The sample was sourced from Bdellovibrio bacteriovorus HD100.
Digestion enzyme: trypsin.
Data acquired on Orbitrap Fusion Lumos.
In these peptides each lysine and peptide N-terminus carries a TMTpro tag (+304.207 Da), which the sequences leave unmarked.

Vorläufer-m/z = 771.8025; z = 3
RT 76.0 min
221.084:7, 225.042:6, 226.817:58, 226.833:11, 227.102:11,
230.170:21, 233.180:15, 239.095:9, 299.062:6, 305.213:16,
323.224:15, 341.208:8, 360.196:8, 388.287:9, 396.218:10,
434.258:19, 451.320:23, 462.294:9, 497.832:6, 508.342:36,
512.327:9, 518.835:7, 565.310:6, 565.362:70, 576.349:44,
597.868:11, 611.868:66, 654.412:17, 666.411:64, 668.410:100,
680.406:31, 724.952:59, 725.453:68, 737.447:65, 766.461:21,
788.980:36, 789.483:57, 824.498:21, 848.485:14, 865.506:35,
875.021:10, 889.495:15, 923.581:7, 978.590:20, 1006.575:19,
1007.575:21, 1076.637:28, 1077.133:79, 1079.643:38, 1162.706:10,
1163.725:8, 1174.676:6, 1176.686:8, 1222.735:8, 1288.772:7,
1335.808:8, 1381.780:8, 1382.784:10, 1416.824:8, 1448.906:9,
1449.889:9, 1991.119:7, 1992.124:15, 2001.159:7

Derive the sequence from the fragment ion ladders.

The precursor appears at m/z 771.8025 with charge 3+; its neutral mass is 2312.386 Da.

Stepping through the y ions from the C-terminus, beginning from water plus a proton (19.018):
y1 451.320: +432.302 = K(+304.21)
y2 508.342: +57.022 = G
y3 565.362: +57.020 = G
y4 666.411: +101.049 = T
y5 737.447: +71.036 = A
y6 865.506: +128.059 = Q
y7 978.590: +113.084 = L/I
y9 1162.706: +184.116 = a gap (could be A + L/I, in either order)
Whole peptide (MH+) minus the last y ion: 1150.69 = residues not identified by this step

Here is the b series, read from the N-terminus and starting from a proton (1.007):
b1 434.258: +433.251 = E with the terminal +304.21
b3 923.581: +489.323 = a gap (could be G + K(+304.21), in either order)
b 1222.735: +299.154 = a gap (could be L/I + W, in either order)
b 1335.808: +113.073 = L/I
b 1448.906: +113.098 = L/I

The complement of y 1162.706 lies 228.11 from b 923.581: a gap (could be D + L/I, or E + V, or M + P, in either order)
The complement of y 1162.706 lies 71.04 from b 1222.735: A

These steps get as far as E[489.323 Da][228.11 Da]ALLQATGGK, leaving the gaps open. Leu and Ile weigh the same, so both are written L.

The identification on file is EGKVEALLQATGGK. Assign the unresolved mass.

489.323: GK[+304.2071], 489.324 by calculation
228.11: VE, 228.111 by calculation
The peptide's calculated mass is 2312.389 Da.

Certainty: very strong
Fragment assignments:
- 305.213: intact tag
- 434.258: b1
- 451.320: y1
- 462.294: b3^2
- 508.342: y2
- 565.362: y3
- 576.349: b5^2
- 611.868: b6^2
- 666.411: y4
- 668.410: b7^2
- 724.952: b8^2
- 725.453: b8^2 isotope
- 737.447: y5
- 788.980: b9^2
- 789.483: b9^2 isotope
- 824.498: b10^2
- 848.485: y6-NH3
- 865.506: y6
- 875.021: b11^2
- 923.581: b3
- 978.590: y7
- 1162.706: y9
- 1222.735: b6
- 1335.808: b7
- 1448.906: b8